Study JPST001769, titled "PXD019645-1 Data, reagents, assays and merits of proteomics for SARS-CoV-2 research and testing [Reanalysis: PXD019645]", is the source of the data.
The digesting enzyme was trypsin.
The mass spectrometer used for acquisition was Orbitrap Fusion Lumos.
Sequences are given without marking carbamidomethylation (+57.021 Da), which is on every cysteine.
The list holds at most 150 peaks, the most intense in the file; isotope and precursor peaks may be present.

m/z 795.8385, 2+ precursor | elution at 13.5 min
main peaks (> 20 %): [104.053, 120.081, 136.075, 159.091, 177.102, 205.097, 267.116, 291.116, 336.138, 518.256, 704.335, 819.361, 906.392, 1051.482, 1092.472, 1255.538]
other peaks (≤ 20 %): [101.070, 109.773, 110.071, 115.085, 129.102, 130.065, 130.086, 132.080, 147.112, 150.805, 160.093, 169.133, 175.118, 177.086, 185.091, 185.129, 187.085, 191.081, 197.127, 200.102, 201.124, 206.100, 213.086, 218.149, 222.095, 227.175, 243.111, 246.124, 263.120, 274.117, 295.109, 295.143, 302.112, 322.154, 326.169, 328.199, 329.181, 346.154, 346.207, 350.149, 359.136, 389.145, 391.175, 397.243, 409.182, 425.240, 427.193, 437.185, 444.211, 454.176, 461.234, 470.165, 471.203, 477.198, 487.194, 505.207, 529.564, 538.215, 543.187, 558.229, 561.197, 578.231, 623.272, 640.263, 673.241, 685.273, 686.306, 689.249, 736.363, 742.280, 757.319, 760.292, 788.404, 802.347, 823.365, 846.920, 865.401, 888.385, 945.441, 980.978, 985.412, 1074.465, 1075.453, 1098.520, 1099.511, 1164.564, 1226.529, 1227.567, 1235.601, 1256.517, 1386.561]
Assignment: GFMYWSDWGDQAK, secure, 99%
Chemical formula: C74H95N17O21S
Intensity explained: 69%
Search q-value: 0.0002
Neutral mass: 1589.662 Da
Order not shown by the fragments: G1-F2
Fragment matches:
y(1)+: 147.112
y(2)+: 218.149
y(3)+: 346.207
y(4)+: 461.234
y(5)+: 518.256
y(6)+: 704.335
y(7)+: 819.361
y(8)+: 906.392
y(9)+: 1092.472
y(10)+: 1255.538
b(2)+: 205.097
b(3)+: 336.138
b(5)+: 685.273
y(1)-H2O+: 129.102
y(1)-NH3+: 130.086
y(2)-NH3+: 201.124
y(3)-H2O+: 328.199
y(3)-NH3+: 329.181
y(4)-NH3+: 444.211
y(8)-H2O+: 888.385
y(9)-H2O+: 1074.465
y(9)-NH3+: 1075.453
b(2)-H2O+: 187.085
a(2)+: 177.102
int(QA): 200.102
int(WS-CO): 246.124
int(MY-CO): 267.116
int(WS): 274.117
int(MY): 295.109
int(DW): 302.112
int(YW-CO): 322.154
int(YW): 350.149
int(DWG): 359.136
int(WSD): 389.145
int(WGDQ): 487.194
Q immonium: 101.070
M immonium: 104.053
F immonium: 120.081
Y immonium: 136.075
W immonium: 159.091
W immonium iso1: 160.093
b(2)+ iso1: 206.100